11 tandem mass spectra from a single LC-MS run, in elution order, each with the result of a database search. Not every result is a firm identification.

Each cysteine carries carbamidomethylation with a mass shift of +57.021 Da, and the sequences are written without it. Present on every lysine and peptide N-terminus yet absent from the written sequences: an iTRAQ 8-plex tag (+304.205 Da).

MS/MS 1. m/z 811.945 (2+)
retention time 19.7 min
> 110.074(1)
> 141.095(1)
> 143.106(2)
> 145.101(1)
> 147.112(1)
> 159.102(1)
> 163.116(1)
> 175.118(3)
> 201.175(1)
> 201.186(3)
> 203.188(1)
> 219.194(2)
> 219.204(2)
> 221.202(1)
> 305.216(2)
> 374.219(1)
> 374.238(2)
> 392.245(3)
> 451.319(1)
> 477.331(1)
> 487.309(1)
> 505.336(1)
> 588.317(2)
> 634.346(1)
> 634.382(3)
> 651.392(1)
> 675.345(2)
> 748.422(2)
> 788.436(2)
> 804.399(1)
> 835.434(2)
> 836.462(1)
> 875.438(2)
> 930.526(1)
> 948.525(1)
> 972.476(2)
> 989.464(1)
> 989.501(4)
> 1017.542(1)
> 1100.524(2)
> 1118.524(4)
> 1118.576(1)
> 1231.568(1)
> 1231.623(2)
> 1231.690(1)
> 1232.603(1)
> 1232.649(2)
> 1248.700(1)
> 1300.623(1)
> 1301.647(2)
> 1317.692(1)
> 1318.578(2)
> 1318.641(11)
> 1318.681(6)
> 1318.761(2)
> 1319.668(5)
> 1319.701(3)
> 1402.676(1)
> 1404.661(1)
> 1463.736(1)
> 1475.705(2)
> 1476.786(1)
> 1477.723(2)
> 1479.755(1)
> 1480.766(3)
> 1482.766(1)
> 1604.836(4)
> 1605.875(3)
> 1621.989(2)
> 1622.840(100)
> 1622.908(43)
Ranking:
#1 SLENSLSAAAAER (99%)
Formula: C60[13C]7H115N20[15N]O25
Interpreted peaks:
  989.501 y10
  1118.524 y11
  392.245 b1
  175.118 y1
  1319.701 b11
  634.382 b3
  305.216 cleaved tag
  748.422 b4
  788.436 y8
  1231.623 y12
  1100.524 y11-18
  835.434 b5
  588.317 y6
  675.345 y7
  972.476 y10-17
  948.525 b6
  505.336 b2
  1017.542 b7-18
  477.331 a2
  487.309 b2-18
  930.526 b6-18

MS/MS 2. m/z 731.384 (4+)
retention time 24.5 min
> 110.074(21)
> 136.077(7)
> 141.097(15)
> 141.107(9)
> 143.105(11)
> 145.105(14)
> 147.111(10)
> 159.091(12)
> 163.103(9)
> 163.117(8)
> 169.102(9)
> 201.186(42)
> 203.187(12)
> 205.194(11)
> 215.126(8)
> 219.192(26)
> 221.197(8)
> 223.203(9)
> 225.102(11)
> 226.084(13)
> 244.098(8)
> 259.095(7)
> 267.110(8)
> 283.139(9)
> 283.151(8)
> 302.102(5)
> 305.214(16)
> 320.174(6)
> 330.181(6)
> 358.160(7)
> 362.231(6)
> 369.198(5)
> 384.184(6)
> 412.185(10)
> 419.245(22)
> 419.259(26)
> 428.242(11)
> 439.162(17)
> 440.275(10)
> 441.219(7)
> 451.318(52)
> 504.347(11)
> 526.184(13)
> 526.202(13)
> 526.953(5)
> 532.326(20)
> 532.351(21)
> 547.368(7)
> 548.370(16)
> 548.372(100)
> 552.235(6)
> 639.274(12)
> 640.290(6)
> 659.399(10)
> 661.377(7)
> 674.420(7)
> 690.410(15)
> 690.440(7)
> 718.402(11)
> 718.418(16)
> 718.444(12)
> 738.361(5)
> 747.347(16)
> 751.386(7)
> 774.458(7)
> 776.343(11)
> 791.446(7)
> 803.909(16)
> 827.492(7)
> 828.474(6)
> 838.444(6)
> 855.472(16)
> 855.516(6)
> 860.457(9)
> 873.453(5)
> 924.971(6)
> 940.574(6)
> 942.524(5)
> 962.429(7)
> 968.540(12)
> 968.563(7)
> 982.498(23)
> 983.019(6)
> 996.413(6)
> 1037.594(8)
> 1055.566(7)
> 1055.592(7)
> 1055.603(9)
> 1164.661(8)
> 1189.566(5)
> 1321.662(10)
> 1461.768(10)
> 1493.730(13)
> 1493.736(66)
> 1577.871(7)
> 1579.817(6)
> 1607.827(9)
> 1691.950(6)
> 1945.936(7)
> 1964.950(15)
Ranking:
#1 NLWHLSHEGDILEDPANEPK (99%)
Formula: C116[13C]14H200N34[15N]2O40
Interpreted peaks:
  548.372 y2
  1493.736 b10
  451.318 y1
  419.259 b1
  982.498 b14^2
  419.245 b4-18^2
  110.074 Imm-H
  803.909 b11^2
  718.418 b3
  305.214 cleaved tag
  855.472 b4
  159.091 Imm-W
  504.347 a2
  428.242 b4^2
  1461.768 p^2
  412.185 internal PANE
  659.399 y3-18
  283.139 internal PAN
  860.457 b12^2
  1037.594 b6-18
  791.446 y4
  1945.936 b14-18
  968.563 b5
  1055.592 b6
  358.160 internal LED
  838.444 b4-17
  924.971 b13^2
  738.361 b10-18^2
  942.524 y6-17

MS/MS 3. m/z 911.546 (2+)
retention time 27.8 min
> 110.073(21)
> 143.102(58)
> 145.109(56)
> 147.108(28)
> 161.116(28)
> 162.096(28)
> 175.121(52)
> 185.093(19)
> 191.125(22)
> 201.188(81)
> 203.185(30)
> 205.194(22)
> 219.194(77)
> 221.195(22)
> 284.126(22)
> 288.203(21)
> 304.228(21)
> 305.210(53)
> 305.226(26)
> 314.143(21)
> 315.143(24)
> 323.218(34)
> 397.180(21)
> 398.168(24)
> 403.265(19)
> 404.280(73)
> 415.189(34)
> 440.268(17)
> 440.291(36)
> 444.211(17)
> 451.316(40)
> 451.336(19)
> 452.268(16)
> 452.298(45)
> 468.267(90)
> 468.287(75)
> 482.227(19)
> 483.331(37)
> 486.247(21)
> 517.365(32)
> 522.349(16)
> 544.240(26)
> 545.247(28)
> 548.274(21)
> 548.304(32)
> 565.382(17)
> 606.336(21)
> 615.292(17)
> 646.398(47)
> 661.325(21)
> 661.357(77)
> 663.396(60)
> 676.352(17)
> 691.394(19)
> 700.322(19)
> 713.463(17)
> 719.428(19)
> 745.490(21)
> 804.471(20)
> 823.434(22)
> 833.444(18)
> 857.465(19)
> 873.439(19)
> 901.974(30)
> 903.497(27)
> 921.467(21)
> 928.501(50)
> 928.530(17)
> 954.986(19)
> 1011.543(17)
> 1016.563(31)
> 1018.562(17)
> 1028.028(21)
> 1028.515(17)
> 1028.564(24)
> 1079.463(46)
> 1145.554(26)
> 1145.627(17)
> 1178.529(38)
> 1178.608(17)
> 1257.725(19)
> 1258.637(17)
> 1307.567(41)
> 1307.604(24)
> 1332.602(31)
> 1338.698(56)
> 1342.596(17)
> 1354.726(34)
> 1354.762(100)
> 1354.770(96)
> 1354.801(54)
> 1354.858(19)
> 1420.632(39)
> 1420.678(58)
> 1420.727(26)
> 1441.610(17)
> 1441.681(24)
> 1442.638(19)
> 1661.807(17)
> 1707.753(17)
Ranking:
#1 YPPYQSIFAK (55%)
Interpreted peaks:
  1354.770 y9
  468.267 b1
  305.210 cleaved tag
  451.316 y1
  1257.725 y8
  522.349 y2

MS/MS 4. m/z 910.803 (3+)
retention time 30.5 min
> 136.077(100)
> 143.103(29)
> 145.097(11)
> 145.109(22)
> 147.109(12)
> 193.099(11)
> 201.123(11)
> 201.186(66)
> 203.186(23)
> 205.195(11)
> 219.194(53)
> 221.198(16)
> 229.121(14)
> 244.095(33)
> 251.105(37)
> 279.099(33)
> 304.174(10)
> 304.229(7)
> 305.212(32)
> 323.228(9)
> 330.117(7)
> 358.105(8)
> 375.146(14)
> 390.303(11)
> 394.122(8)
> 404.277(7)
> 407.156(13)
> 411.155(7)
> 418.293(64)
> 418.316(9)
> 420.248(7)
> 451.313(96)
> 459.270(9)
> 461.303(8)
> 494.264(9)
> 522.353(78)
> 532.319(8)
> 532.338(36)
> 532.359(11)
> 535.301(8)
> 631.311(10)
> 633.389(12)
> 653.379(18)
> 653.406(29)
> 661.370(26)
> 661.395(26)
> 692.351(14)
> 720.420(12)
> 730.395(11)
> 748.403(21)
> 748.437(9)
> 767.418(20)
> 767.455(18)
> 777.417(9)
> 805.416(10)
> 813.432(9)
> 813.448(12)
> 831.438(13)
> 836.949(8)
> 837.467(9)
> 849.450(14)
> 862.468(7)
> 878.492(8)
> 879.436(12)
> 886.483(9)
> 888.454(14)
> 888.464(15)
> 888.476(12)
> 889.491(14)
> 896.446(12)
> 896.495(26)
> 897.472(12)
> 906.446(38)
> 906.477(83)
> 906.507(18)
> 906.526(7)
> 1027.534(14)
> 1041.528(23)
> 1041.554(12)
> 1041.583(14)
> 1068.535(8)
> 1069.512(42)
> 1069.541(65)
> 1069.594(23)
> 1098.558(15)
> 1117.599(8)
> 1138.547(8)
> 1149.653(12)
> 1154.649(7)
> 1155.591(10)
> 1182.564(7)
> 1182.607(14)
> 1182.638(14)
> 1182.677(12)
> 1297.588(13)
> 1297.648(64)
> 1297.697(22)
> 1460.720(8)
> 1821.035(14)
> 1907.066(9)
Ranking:
#1 LNESTGYIDYDQMENMAK (99%)
Formula: C103[13C]14H184N28[15N]2O40S2
Interpreted peaks:
  136.077 Imm-Y
  451.313 y1
  906.477 b6
  522.353 y2
  1069.541 b7
  1297.648 b9
  418.293 b1
  532.338 b2
  305.212 cleaved tag
  653.406 y3
  896.495 y5
  661.370 b3
  748.403 b4
  849.450 b5
  1182.638 b8
  1027.534 y6
  831.438 b5-18
  407.156 internal YDQ
  720.420 a4
  888.476 b6-18
  633.389 a3
  1041.554 a7
  390.303 a1
  730.395 b4-18
  1155.591 y7
  394.122 internal DYD
  1138.547 y7-17
  1460.720 b10

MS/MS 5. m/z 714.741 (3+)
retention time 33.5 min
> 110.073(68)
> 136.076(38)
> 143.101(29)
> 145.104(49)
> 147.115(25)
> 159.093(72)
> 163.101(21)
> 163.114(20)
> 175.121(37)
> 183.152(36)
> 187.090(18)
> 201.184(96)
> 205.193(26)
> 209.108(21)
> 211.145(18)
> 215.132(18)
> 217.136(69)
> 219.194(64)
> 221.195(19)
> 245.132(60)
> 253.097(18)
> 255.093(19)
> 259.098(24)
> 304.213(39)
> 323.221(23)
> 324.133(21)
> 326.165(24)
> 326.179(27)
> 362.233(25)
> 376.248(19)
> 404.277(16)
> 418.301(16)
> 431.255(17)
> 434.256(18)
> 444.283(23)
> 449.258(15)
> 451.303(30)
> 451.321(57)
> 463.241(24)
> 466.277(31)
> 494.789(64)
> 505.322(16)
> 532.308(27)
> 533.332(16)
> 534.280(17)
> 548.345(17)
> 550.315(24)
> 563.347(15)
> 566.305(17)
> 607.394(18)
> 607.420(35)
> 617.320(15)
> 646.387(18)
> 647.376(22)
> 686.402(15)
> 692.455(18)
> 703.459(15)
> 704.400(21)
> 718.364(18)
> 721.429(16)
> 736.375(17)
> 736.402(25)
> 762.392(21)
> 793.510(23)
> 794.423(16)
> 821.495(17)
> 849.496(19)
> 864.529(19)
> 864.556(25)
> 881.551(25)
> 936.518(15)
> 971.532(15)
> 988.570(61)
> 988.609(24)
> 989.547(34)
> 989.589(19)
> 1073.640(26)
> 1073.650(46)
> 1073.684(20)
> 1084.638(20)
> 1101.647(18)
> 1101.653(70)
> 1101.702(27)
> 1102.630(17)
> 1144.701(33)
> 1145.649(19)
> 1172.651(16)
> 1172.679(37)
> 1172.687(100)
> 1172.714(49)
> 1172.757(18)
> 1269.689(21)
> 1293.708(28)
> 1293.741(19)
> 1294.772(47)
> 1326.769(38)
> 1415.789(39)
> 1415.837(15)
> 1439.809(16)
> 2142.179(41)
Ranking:
#1 GSTWIPIFDVDKR (90%)
Formula: C85[13C]14H156N24[15N]2O26
Interpreted peaks:
  159.093 Imm-W
  304.213 y2^2
  175.121 y1
  607.420 y2
  532.308 b3-18
  736.402 b4
  362.233 b1
  550.315 b3
  647.376 y8^2
  1293.741 y8
  431.255 b2-18
  449.258 b2

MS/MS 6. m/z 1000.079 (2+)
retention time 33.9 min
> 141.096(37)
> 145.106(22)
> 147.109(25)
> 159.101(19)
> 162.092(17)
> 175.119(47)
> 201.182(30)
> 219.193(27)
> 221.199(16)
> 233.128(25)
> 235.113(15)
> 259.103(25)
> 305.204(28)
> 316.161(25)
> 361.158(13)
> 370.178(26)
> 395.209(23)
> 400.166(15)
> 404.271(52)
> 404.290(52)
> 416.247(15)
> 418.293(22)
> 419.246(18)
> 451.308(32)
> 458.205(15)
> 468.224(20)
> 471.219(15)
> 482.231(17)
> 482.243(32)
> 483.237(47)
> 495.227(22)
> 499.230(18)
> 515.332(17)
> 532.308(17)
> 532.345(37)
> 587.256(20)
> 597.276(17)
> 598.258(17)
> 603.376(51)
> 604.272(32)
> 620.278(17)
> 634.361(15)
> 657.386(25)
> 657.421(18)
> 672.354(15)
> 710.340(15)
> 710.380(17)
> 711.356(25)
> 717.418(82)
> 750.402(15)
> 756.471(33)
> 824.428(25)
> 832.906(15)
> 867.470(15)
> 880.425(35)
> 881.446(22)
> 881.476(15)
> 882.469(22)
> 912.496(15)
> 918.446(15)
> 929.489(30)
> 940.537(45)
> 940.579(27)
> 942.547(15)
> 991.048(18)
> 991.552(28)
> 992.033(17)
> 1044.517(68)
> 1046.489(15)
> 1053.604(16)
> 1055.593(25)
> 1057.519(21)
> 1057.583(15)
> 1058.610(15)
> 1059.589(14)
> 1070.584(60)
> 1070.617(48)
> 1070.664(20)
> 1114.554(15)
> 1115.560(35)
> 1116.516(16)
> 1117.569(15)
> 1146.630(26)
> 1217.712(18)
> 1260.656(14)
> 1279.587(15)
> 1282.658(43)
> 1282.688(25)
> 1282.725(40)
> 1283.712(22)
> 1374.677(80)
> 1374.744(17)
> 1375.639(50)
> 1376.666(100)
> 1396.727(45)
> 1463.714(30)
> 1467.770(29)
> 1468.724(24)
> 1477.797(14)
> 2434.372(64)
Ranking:
#1 VQANPDQWVAAVQLR (99%)
Formula: C82[13C]7H143N26[15N]O25
Interpreted peaks:
  717.418 b4
  603.376 b3
  1070.617 y9
  175.119 y1
  1396.727 y12
  532.345 b2
  756.471 y7
  929.489 b6
  1467.770 y13
  991.552 p-17^2
  1282.688 y11
  991.048 p-18^2
  515.332 y4
  942.547 y8

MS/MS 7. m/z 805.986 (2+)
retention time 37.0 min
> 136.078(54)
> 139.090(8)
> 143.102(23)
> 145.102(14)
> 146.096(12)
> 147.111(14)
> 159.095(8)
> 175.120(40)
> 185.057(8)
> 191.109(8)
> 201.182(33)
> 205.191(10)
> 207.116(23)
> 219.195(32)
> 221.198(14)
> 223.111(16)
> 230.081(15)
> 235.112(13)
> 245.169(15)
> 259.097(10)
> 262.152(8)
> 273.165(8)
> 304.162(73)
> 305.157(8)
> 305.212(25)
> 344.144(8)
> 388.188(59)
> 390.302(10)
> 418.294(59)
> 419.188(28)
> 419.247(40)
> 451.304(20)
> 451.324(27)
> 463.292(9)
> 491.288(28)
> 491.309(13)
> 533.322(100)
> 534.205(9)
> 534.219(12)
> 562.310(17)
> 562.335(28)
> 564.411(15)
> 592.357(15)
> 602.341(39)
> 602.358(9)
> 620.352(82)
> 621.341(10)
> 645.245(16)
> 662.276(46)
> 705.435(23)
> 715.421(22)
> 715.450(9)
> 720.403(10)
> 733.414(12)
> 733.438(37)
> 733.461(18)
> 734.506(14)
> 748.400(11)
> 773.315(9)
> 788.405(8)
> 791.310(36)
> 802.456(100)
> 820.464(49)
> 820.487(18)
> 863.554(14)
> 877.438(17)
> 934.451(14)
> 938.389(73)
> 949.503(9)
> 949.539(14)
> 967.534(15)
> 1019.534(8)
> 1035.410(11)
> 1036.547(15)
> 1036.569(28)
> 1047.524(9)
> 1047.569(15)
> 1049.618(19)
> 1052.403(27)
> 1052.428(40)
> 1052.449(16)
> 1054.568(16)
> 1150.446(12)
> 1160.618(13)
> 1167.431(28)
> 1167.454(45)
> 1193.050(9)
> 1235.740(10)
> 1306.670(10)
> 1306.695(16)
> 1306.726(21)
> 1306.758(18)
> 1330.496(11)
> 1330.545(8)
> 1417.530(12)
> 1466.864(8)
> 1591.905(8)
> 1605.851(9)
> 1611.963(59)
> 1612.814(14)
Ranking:
#1 WAWEGILK (90%)
Formula: C64[13C]14H119N17[15N]2O17
Interpreted peaks:
  491.288 b1
  562.335 b2
  451.324 y1
  305.212 cleaved tag
  1049.618 y6
  877.438 b4
  564.411 y2
  1047.569 b6
  863.554 y5
  734.506 y4
  1160.618 b7
  748.400 b3
  720.403 a3
  463.292 a1

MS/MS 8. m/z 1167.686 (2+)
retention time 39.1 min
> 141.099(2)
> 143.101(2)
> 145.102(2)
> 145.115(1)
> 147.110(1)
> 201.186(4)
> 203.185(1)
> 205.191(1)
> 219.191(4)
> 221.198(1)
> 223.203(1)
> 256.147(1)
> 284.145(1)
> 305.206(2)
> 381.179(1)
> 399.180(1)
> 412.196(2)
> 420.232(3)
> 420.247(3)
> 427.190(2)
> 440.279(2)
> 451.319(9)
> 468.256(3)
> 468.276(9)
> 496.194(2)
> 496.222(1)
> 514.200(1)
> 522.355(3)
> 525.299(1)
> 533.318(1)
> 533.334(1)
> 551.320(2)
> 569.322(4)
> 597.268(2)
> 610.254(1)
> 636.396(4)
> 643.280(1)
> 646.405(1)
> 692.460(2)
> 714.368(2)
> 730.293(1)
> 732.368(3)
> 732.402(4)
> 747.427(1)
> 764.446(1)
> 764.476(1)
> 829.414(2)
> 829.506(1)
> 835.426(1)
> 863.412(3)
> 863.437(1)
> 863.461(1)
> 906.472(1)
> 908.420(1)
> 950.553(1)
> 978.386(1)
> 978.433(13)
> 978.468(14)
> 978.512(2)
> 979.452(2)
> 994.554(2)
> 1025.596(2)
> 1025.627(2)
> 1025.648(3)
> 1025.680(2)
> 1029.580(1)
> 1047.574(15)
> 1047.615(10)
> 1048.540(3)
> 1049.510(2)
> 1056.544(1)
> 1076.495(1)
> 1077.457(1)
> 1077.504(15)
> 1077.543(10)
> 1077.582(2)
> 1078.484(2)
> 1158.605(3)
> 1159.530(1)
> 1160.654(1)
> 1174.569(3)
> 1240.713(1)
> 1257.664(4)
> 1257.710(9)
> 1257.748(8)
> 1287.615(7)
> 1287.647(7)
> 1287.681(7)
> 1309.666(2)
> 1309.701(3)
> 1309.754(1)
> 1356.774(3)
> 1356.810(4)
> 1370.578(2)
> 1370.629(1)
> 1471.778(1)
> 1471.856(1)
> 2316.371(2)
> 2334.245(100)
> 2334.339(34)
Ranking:
#1 DLISNFLSDPVHGAIK (90%)
Formula: C92[13C]14H172N26[15N]2O30
Interpreted peaks:
  2334.339 p
  451.319 y1
  420.247 b1
  1025.648 y7
  1309.701 b9
  692.460 y4
  994.554 b6
  533.318 b2
  646.405 b3
  829.506 y5

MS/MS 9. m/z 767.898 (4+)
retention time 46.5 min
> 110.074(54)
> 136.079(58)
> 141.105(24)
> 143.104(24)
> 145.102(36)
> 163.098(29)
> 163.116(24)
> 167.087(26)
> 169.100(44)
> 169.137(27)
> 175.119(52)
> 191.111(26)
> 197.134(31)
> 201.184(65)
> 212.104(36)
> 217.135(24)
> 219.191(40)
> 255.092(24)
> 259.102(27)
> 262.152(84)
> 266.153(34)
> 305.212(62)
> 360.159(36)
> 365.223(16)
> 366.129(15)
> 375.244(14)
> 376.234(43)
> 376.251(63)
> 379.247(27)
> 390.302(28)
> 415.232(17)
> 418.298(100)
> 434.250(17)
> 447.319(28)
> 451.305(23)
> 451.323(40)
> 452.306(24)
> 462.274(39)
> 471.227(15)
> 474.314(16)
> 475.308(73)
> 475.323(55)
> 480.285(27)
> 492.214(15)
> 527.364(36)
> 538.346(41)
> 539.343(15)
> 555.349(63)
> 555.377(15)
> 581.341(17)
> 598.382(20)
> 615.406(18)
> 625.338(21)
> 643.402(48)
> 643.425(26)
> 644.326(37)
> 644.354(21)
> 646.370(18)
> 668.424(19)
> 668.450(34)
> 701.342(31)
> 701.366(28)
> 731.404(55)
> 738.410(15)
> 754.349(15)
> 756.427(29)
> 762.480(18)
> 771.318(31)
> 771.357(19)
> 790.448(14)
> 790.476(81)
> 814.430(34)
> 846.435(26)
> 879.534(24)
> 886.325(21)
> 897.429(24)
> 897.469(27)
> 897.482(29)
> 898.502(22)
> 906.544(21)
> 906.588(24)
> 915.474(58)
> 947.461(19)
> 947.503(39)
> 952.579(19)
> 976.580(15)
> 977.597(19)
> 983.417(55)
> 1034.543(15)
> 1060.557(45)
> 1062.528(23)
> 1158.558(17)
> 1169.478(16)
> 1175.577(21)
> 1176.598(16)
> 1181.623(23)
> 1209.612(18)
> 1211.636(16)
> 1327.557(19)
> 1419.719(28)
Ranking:
#1 AVPAFPPALTYLPVSADAPDGSSYDSR (90%)
Formula: C132[13C]7H210N33[15N]O44
Interpreted peaks:
  262.152 y2
  790.476 b5
  376.251 b1
  305.212 cleaved tag
  136.079 Imm-Y
  983.417 y9
  475.323 b2
  175.119 y1
  643.402 b4
  360.159 y3-17
  771.318 y7
  447.319 a2
  1327.557 y13
  1169.478 y11
  492.214 y9^2
Probable second peptide in the scan: IHLPNPFDLTDSQILDR [z=3] - y6 731.404, y7 846.435, b5 879.534, y12 1419.719

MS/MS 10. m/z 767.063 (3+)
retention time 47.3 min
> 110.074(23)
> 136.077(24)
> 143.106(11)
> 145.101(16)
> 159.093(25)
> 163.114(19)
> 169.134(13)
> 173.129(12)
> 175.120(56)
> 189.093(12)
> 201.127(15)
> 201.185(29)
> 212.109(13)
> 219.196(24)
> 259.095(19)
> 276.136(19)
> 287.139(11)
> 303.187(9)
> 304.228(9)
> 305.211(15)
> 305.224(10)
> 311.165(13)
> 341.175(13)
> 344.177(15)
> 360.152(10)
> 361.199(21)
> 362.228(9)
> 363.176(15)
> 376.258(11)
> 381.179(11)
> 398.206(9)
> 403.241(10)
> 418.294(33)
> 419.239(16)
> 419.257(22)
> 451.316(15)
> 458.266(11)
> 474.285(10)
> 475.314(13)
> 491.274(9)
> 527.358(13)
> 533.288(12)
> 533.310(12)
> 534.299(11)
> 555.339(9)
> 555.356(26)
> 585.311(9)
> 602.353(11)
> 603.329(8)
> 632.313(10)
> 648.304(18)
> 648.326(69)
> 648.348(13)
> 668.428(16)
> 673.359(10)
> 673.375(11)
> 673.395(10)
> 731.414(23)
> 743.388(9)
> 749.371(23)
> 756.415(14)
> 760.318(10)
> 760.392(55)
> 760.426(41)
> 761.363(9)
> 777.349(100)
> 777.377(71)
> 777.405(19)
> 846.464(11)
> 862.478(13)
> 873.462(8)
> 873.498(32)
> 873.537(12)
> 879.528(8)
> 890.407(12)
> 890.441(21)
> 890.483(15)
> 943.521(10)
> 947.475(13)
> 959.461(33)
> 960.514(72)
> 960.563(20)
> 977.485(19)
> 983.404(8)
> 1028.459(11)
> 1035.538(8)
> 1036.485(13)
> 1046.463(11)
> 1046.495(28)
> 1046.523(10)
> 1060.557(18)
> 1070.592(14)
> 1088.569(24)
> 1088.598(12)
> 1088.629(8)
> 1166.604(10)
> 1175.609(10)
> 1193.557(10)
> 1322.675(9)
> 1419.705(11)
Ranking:
#1 NNDEISSFQSLSAQLWR (99%)
Formula: C93[13C]7H155N28[15N]O33
Interpreted peaks:
  960.514 y8
  777.377 b4
  648.326 b3
  175.120 y1
  959.461 b6-18
  873.498 y7
  1046.495 b7-18
  159.093 Imm-W
  749.371 a4
  419.257 b1
  890.441 b5
  361.199 y2
  977.485 b6
  305.211 cleaved tag
  344.177 y2-17
  1070.592 y9-18
  533.288 b2
  1088.598 y9
  673.375 y5
  474.285 y3
  1193.557 b8-18
  1322.675 y11
  585.311 y4-17
  743.388 y6-17

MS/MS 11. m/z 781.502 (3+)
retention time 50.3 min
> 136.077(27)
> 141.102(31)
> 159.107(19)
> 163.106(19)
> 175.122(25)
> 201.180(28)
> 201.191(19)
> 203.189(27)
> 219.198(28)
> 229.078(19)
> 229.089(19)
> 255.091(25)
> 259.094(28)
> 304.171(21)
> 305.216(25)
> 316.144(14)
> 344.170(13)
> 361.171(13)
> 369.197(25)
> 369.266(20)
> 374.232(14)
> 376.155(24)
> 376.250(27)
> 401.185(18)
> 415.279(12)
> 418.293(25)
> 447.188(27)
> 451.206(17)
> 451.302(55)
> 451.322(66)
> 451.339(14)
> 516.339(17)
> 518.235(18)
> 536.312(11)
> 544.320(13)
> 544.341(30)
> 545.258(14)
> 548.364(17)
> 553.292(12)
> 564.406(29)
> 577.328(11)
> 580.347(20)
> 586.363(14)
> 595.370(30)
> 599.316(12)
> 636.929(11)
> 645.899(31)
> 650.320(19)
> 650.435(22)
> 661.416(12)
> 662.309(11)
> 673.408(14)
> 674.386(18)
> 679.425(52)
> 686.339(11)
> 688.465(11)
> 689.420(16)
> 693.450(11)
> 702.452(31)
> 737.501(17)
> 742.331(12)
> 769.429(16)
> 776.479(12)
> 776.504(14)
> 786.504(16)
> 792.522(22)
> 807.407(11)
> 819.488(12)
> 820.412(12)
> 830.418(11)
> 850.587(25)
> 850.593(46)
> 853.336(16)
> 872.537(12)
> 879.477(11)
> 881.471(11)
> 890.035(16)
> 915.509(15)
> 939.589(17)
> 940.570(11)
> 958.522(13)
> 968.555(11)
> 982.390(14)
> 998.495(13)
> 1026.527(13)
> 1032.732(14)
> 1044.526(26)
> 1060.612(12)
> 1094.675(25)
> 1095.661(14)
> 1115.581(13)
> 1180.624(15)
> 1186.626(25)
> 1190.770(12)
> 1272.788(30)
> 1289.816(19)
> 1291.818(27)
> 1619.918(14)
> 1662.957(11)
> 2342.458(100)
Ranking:
#1 KLPLETIFLDIK (99%)
Formula: C90[13C]21H188N23[15N]3O27
Interpreted peaks:
  451.322 y1
  679.425 y3
  850.593 b2
  702.452 b7^2
  1272.788 b6-18
  564.406 y2
  792.522 y4
  369.266 b1^2
  737.501 b1
  939.589 y5
  890.035 b10^2
  689.420 y9-18^2
  661.416 y3-18
  693.450 b7-18^2

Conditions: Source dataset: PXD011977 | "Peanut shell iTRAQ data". Species: Arachis hypogaea. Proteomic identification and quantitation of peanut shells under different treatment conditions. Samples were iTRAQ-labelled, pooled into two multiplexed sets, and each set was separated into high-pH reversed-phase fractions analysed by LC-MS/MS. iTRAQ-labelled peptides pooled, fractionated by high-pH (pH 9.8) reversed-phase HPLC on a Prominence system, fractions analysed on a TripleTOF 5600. Sample details: run type: fraction series; material: shell; extract: high-pH reversed-phase peptide fraction; itraq channels: mixed treatment conditions. Proteins were cut into peptides with trypsin. Measurements were performed with TripleTOF 5600 as the instrument.